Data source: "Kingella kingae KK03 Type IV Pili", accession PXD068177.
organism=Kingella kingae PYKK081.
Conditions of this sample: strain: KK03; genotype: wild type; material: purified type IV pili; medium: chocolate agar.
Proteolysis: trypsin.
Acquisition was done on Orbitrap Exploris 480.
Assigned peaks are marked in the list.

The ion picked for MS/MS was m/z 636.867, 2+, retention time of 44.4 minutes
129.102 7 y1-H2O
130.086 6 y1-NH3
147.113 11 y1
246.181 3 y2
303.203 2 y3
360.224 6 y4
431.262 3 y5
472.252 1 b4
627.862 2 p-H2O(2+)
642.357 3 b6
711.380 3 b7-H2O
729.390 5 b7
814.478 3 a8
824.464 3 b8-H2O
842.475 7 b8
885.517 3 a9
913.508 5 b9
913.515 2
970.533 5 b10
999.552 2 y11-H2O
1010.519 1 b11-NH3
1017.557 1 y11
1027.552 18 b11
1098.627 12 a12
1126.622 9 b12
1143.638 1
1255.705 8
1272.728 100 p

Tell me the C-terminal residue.
Lysine, symbol K.

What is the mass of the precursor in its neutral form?
(m/z − 1.00728) × 2 = 1271.719 Da.

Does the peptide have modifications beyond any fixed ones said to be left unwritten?
No reportable modification.

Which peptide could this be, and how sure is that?
RVSEGLSLAGGVK
Confidence: 99%